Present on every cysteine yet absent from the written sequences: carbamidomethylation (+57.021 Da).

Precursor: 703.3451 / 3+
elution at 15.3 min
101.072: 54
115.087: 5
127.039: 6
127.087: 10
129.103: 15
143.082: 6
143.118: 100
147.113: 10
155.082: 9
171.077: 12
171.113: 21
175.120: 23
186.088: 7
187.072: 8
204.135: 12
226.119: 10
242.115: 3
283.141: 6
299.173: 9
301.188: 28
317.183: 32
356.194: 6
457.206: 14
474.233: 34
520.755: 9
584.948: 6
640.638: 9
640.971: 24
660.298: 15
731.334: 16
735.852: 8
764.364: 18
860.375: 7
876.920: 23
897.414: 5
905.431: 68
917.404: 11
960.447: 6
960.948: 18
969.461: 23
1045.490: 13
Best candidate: GIQGPQGPRGDKGEAGEP(ox)GER - likely, 70%
Measured neutral mass: 2107.013 Da
Peak assignments: 101.072 Imm-Q | 127.087 internal GP-CO | 143.082 internal P(ox)G-CO | 143.118 a2 | 155.082 internal GP | 171.077 internal P(ox)G | 171.113 b2 | 175.120 y1 | 186.088 internal QG | 187.072 internal GE | 226.119 internal PQ | 283.141 internal QGP | 299.173 b3 | 356.194 b4 | 457.206 y4-NH3 | 474.233 y4 | 660.298 y6 | 731.334 y7 | 735.852 y14++ | 764.364 y15++ | 860.375 y8 | 876.920 y17++ | 905.431 y18++ | 917.404 y9 | 960.447 y19-H2O++ | 960.948 y19-NH3++ | 969.461 y19++ | 1045.490 y10

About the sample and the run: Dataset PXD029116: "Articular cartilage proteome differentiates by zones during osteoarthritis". Material from Homo sapiens was analysed. Laser microdissection of cartilage zones, in situ trypsin digestion with RapiGest, label-free data-dependent LC-MS/MS on Q Exactive with Dionex Ultimate 3000 nanoLC. Recorded for this sample: material: articular cartilage; extract: deep zone. The protein sample was treated with trypsin for digestion. Measurements were performed with Q Exactive as the instrument.